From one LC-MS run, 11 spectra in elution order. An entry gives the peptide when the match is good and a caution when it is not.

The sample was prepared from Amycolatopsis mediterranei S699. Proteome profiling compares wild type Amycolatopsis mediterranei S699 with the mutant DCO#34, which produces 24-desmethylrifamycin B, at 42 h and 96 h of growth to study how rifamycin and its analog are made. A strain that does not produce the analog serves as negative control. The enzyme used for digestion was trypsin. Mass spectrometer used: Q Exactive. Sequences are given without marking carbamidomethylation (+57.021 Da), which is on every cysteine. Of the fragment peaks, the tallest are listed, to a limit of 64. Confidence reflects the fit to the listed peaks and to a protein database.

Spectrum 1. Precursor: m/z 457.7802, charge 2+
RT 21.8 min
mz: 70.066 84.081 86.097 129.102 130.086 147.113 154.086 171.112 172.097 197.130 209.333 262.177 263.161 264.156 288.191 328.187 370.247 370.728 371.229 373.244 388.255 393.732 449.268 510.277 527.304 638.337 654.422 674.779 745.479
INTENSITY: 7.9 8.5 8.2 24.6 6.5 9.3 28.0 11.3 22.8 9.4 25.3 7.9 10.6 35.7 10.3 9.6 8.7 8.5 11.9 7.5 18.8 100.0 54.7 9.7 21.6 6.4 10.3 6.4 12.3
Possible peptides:
  RRVDQLK | about even, 50%
Fragment assignments: y1 +K = 147.113, y3 +QL = 388.255, b4 = 527.304, b4++ = 264.156, b5++ +Q = 328.187, y1-H2O = 129.102, y1-NH3 = 130.086, y3-H2O = 370.247, y3-NH3 = 371.229, y6-H2O++ = 370.728, b4-NH3 = 510.277, b5-NH3 = 638.337, precursor-NH3++ = 449.268, immonium K-NH3 = 84.081, immonium L/I = 86.097

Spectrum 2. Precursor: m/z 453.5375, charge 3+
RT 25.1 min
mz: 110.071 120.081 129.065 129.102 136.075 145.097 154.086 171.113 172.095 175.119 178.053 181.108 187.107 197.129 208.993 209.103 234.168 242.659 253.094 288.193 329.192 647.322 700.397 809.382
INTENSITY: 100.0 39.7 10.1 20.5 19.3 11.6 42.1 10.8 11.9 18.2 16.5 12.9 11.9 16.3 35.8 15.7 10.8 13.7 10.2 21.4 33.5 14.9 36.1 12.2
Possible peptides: no peptide assigned

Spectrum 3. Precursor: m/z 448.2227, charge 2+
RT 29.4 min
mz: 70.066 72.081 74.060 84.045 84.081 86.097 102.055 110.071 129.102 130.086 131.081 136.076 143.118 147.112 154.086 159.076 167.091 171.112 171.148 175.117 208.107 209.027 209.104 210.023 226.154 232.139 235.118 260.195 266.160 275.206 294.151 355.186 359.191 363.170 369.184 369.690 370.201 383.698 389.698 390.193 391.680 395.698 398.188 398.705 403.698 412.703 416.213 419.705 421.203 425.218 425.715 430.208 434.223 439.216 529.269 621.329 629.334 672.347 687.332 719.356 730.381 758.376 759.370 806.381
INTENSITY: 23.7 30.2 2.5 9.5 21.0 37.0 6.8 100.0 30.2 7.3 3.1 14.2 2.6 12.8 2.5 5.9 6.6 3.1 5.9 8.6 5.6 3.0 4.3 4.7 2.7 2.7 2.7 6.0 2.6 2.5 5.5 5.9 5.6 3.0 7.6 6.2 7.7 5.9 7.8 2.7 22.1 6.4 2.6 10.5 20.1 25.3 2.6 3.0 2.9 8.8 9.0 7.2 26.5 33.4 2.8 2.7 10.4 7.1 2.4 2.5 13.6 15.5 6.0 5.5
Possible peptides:
  HAPADATGR | less likely, 35%
Fragment assignments: y1 +R = 175.117, y2 +G = 232.139, y7 = 687.332, y8 +A = 758.376, b2 +HA = 209.104, precursor-H2O++ = 439.216, immonium P = 70.066, immonium T = 74.060, immonium H = 110.071

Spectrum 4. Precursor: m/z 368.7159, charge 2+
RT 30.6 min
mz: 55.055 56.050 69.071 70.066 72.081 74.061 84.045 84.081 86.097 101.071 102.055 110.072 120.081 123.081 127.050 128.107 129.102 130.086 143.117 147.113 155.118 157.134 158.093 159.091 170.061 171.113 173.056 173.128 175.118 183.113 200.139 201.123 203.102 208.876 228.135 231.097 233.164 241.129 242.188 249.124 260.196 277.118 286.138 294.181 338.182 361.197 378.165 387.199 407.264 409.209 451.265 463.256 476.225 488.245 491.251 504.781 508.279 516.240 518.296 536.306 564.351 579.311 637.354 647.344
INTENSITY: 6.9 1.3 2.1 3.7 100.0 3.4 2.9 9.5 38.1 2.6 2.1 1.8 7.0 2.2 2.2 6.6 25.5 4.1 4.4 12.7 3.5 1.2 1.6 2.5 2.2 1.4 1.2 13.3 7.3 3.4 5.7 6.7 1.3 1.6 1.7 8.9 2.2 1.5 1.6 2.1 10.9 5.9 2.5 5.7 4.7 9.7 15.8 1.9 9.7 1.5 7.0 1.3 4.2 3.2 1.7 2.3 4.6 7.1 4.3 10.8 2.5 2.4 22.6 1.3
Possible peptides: unassigned

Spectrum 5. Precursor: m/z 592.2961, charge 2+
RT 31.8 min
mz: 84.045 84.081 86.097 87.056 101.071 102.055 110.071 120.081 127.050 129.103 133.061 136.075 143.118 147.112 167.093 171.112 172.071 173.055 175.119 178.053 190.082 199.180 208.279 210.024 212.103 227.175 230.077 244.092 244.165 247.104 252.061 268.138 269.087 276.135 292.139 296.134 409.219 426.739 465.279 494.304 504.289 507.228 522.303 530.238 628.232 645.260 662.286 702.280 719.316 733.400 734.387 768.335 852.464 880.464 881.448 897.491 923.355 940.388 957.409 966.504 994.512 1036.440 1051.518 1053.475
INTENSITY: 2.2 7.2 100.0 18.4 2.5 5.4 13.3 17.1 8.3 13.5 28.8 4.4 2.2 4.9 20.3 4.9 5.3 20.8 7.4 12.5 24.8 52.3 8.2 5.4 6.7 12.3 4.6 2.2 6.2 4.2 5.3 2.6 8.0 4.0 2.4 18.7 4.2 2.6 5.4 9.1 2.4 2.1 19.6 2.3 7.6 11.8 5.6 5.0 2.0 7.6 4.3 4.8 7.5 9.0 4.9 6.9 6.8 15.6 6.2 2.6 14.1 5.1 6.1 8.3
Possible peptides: not identified

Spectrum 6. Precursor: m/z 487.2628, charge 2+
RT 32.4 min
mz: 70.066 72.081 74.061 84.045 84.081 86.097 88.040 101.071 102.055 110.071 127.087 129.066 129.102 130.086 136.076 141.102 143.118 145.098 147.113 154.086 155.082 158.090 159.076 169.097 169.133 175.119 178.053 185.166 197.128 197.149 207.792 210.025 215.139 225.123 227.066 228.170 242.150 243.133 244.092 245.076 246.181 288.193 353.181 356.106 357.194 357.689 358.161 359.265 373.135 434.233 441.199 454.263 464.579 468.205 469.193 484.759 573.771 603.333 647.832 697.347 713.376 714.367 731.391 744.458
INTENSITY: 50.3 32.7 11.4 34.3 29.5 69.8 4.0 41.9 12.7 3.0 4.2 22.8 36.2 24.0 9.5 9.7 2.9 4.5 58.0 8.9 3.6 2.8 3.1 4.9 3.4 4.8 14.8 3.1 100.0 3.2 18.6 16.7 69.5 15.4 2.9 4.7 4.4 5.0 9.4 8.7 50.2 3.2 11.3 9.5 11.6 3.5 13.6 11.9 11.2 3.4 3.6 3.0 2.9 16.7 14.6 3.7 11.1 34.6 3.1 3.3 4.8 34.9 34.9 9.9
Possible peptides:
  EIQDELVK | highly likely, 90%
Fragment assignments: y1 +K = 147.113, y2 +V = 246.181, y3 +L = 359.265, y5 +DE = 603.333, y6 +Q = 731.391, b2 +EI = 243.133, y1-H2O = 129.102, y1-NH3 = 130.086, y2-H2O = 228.170, y6-H2O = 713.376, y6-NH3 = 714.367, y6-H2O++ = 357.194, y6-NH3++ = 357.689, b2-H2O = 225.123, b3-H2O = 353.181, b4-H2O = 468.205, b4-NH3 = 469.193, a1 = 102.055, a2 = 215.139, internal-DE-H2O = 227.066, internal-IQ = 242.150, internal-QD = 244.092, internal-DE = 245.076, internal-DEL = 358.161, internal-QDE = 373.135, immonium V = 72.081, immonium E-H2O = 84.045, immonium K-NH3 = 84.081, immonium L/I = 86.097, immonium D = 88.040, immonium Q = 101.071

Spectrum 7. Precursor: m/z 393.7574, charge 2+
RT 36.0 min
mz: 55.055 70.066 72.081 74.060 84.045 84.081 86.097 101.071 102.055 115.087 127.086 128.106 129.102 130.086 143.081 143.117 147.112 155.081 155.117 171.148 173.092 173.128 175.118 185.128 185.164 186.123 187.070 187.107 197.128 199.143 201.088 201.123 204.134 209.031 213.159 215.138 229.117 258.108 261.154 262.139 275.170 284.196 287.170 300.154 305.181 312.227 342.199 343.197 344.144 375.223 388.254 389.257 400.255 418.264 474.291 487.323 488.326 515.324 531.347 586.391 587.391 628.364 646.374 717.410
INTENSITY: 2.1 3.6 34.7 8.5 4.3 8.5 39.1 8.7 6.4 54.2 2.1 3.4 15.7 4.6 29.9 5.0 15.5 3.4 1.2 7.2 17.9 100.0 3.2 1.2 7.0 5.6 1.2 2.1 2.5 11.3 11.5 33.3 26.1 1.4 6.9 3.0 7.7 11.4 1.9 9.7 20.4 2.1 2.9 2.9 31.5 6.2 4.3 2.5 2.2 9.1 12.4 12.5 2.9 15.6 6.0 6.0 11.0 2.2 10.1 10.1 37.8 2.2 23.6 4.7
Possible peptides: not identified

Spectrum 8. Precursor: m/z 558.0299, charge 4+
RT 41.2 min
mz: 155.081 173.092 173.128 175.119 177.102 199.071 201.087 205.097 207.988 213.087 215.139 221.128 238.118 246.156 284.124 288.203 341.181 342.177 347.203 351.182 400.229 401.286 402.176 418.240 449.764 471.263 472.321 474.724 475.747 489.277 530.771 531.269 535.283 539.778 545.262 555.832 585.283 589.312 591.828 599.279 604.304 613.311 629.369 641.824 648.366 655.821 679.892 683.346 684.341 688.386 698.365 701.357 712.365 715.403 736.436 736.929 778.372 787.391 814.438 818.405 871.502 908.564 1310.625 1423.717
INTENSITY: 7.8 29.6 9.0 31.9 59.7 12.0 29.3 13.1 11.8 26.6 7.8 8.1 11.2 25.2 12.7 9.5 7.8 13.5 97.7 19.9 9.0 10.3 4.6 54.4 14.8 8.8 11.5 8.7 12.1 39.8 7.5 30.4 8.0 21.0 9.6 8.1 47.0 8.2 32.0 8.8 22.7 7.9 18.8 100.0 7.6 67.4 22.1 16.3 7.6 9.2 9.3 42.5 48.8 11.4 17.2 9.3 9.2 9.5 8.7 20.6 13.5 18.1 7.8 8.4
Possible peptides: unassigned

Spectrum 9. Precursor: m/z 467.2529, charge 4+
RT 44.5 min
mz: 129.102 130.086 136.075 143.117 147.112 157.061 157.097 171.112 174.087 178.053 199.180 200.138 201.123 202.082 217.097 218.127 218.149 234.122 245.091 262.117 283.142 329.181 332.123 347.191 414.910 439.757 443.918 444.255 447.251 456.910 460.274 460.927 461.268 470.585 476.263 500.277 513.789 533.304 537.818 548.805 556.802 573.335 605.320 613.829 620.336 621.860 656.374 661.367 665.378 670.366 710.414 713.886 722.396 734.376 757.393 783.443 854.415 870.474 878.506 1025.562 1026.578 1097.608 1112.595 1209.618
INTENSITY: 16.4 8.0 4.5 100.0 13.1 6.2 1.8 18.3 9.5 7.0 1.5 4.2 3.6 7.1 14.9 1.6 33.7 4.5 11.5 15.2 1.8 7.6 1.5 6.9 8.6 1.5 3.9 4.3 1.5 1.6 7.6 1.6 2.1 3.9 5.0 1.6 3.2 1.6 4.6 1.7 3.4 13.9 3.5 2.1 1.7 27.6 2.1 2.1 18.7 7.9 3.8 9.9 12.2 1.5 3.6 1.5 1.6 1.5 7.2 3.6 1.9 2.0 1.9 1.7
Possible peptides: unassigned

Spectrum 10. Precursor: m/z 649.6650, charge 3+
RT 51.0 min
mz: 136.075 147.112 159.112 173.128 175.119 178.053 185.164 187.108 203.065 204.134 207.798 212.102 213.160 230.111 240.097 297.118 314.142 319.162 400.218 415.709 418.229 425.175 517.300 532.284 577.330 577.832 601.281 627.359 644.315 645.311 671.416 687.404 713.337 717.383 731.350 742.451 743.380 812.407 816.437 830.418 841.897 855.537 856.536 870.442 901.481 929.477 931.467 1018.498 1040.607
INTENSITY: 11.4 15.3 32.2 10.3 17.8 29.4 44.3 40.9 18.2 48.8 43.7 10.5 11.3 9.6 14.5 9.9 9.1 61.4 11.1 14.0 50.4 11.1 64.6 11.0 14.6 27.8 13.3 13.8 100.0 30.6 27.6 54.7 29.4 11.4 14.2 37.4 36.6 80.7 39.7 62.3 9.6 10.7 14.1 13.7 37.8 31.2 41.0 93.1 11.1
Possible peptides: no peptide assigned

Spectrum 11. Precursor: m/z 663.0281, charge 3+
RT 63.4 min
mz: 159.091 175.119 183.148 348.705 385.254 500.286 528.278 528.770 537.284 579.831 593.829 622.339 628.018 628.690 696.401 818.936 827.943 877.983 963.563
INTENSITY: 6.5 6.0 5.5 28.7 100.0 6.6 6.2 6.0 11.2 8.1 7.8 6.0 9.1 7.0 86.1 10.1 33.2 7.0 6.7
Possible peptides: unassigned